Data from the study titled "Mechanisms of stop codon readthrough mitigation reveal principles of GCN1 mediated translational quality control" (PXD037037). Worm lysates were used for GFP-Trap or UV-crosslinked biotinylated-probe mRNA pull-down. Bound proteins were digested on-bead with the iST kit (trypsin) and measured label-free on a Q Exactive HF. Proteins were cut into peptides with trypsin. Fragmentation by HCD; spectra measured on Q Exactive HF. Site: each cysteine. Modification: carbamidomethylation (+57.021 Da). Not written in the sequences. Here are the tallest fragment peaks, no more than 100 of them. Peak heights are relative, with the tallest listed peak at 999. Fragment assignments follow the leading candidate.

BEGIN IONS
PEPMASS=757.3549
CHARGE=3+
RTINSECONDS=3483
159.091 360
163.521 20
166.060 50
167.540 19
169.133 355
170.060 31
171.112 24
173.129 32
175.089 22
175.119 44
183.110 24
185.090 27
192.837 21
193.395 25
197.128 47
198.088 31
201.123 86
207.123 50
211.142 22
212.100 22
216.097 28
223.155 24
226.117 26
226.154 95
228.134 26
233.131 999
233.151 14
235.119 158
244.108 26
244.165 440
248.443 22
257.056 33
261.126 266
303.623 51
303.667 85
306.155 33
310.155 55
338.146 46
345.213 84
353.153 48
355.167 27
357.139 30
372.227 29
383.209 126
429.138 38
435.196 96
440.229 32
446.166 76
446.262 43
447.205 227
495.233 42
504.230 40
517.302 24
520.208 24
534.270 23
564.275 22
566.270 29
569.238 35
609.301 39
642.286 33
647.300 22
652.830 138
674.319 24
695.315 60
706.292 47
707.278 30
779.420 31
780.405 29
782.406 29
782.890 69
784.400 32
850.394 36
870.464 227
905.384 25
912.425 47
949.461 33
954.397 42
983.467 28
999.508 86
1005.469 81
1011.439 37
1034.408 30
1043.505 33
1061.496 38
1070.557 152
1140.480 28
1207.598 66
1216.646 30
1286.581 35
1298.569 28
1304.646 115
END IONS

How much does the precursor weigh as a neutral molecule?
Mass (neutral) 2269.043 Da, computed as (m/z − 1.00728) × 3.

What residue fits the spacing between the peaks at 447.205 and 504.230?
The difference is 57.025, which corresponds to glycine (G), residue mass 57.021.

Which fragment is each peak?
159.091 is imm(W), 197.128 is b2-64, 207.123 is int(PH-28), 226.117 is int(PQ), 226.154 is y2-18, 233.131 is a2, 235.119 is int(PH), 244.108 is int(WG), 244.165 is y2, 261.126 is b2, 306.155 is int(PHA), 338.146 is int(HAE), 345.213 is y3, 357.139 is int(GSDP), 383.209 is b3-64, 435.196 is int(PHAE), 440.229 is b4-64, 446.166 is int(WGSD), 446.262 is y4, 447.205 is b3, 495.233 is int(PYPH), 504.230 is b4, 517.302 is y5, 566.270 is int(PYPHA), 642.286 is b6-64, 652.830 is y12(2+), 695.315 is int(PYPHAE), 706.292 is b6, 782.890 is y14(2+), 870.464 is y8, 912.425 is y17(2+), 999.508 is y9, 1005.469 is y18(2+), 1070.557 is y10, 1207.598 is y11, 1304.646 is y12

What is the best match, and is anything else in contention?
M(ox)LWGSDPYPHAEPQQATTPK
Confidence: 99%
Alternative assignments: none found

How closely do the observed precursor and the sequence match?
By calculation the m/z is 757.3564, which means an error of -2.0 ppm.

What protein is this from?
Protein PRRC2C (PRRC2C, Q9Y520, Homo sapiens), residues 805 to 824.

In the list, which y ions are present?
y2, y3, y4, y5, y8, y9, y10, y11, y12, y14, y17 and y18.